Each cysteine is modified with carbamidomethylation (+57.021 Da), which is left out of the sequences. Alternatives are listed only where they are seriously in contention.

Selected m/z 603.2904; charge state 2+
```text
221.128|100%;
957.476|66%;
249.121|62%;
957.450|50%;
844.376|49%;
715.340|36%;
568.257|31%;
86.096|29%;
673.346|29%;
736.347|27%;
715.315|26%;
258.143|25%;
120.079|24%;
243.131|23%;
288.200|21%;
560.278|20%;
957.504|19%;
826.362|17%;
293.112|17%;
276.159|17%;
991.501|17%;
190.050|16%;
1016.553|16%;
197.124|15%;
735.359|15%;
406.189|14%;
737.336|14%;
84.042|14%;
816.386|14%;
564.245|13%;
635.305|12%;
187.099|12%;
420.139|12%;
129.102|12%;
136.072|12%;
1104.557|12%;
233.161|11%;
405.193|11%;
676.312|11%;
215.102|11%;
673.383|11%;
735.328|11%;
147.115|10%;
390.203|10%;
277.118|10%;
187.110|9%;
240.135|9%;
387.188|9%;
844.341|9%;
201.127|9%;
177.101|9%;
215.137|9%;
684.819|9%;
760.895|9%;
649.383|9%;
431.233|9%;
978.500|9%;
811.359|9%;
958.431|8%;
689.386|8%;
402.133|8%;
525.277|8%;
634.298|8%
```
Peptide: TFLEFYEEK [99%]
Mods: none | Elemental formula: C58H80N10O18 | Bond coverage: 7 of 8 | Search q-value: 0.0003 | Protein's organism: Homo sapiens | Precursor neutral mass: 1204.566 Da | Stretches of unproven order: T1-F2
What each peak is: [(86.096, "imm L/I"), (120.079, "imm F"), (129.102, "y1-H2O"), (147.115, "y1"), (221.128, "a2"), (249.121, "b2"), (258.143, "y2-H2O"), (276.159, "y2"), (277.118, "int. EF"), (293.112, "int. YE"), (387.188, "y3-H2O"), (390.203, "int. FLE"), (405.193, "y3"), (568.257, "y4"), (715.340, "y5"), (826.362, "y6-H2O"), (844.376, "y6"), (957.450, "y7")]

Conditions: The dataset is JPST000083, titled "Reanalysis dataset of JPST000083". The sample under study is from Homo sapiens. enzyme=trypsin. MS instrument: TripleTOF 5600.